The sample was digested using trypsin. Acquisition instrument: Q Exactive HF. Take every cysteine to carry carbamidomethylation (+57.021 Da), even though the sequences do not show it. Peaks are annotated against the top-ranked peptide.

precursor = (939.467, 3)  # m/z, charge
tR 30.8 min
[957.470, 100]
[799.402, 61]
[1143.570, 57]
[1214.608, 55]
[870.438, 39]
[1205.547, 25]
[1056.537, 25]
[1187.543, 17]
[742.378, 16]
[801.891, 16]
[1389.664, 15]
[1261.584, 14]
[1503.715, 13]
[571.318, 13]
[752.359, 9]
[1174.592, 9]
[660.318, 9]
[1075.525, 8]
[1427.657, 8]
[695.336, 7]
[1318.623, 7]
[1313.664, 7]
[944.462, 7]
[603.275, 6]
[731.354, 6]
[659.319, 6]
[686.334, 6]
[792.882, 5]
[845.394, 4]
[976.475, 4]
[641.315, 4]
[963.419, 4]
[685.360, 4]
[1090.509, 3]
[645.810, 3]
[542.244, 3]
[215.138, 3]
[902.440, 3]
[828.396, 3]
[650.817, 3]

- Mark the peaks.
  y10 957.47 | y8 799.40 | y12 1143.57 | y13 1214.61 | y9 870.44 | b11 1205.55 | y11 1056.54 | b11-H2O 1187.54 | y7 742.38 | b15(2+) 801.89 | b13 1389.66 | b14 1503.72 | y5 571.32 | b14(2+) 752.36 | b13(2+) 695.34 | b12 1318.62 | y14 1313.66 | b11(2+) 603.28 | b6 659.32 | b13-H2O(2+) 686.33 | b15-H2O(2+) 792.88 | b6-H2O 641.32 | y6 685.36 | b10 1090.51 | b5-H2O 542.24 | a2 215.14 | b8 902.44 | b16-H2O(2+) 828.40 | b12-H2O(2+) 650.82

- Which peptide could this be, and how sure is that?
  EISTEVKDSTDLANVASVSAGGNPEIGR 99%

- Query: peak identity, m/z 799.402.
  m/z 799.402 is assigned as y8, that is, the last 8 residues (GGNPEIGR), charge 1+.

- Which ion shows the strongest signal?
  The peak at m/z 957.470 is the ion y10, which here means the last 10 residues (SAGGNPEIGR), charge 1+.

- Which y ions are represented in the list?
  y5, y6, y7, y8, y9, y10, y11, y12, y13 and y14.

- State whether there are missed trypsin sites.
  Missed cleavage count: 1; located after K7.